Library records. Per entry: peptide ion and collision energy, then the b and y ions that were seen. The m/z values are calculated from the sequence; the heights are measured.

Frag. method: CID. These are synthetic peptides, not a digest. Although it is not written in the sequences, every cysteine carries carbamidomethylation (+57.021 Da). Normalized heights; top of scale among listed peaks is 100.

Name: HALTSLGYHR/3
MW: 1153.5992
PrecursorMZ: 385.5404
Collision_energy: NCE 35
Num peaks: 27
156.593 4 y2 2+
161.597 1 b3 2+
175.119 11 y1
209.103 10 b2
212.121 1 b4 2+
238.124 9 y3 2+
255.637 1 b5 2+
266.635 29 y4 2+
312.178 30 y2
312.179 30 b6 2+
322.187 4 b3
323.177 17 y5 2+
340.690 5 b7 2+
366.693 5 y6 2+
417.217 6 y7 2+
422.222 1 b8 2+
423.235 4 b4
475.241 28 y3
509.277 14 y9 2+
510.267 52 b5
532.263 100 y4
623.351 7 b6
645.347 5 y5
680.373 10 b7
732.379 3 y6
833.426 1 y7
843.436 2 b8

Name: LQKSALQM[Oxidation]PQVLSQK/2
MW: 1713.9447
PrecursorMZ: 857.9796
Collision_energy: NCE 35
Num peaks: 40
242.150 1 b2
275.171 3 y2
362.203 26 y3
370.245 9 b3
385.232 7 b7 2+
400.237 8 y7 2+
457.277 13 b4
458.750 4 b8 2+
473.755 4 y8 2+
475.287 18 y4
507.276 3 b9 2+
528.314 13 b5
537.784 3 y9 2+
571.305 13 b10 2+
574.356 16 y5
594.326 2 y10 2+
620.840 4 b11 2+
629.845 8 y11 2+
641.398 32 b6
673.361 5 y12 2+
677.382 3 b12 2+
702.414 6 y6
737.408 64 y13 2+
769.457 33 b7
784.927 15 b14 2+
799.467 100 y7
801.438 12 y14 2+
916.492 35 b8
946.503 39 y8
1013.545 1 b9
1074.561 36 y9
1141.603 7 b10
1187.645 32 y10
1240.672 23 b11
1258.682 14 y11
1345.714 40 y12
1353.756 30 b12
1440.788 8 b13
1473.809 7 y13
1568.846 6 b14

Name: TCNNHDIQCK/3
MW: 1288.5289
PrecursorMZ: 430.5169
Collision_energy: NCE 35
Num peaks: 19
147.113 3 y1
218.105 2 y3 2+
262.086 16 b2
307.143 2 y2
314.119 4 b5 2+
332.160 3 y5 2+
371.632 15 b6 2+
376.129 1 b3
400.690 11 y6 2+
435.202 1 y3
457.711 5 y7 2+
490.171 7 b4
514.733 100 y8 2+
548.286 9 y4
572.219 3 b9 2+
594.748 45 y9 2+
627.230 1 b5
663.313 8 y5
800.372 1 y6

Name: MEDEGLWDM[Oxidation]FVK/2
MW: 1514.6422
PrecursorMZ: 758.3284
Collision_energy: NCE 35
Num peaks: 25
246.181 1 y2
261.090 11 b2
376.117 14 b3
393.250 7 y3
477.741 1 y7 2+
505.160 13 b4
506.252 3 y8 2+
540.285 13 y4
562.181 4 b5
570.773 1 y9 2+
628.287 6 y10 2+
655.312 49 y5
675.265 31 b6
692.808 7 y11 2+
841.391 100 y6
861.345 19 b7
954.475 18 y7
976.372 10 b8
1011.497 54 y8
1123.407 5 b9
1140.539 16 y9
1255.566 39 y10
1270.475 5 b10
1369.544 24 b11
1384.609 4 y11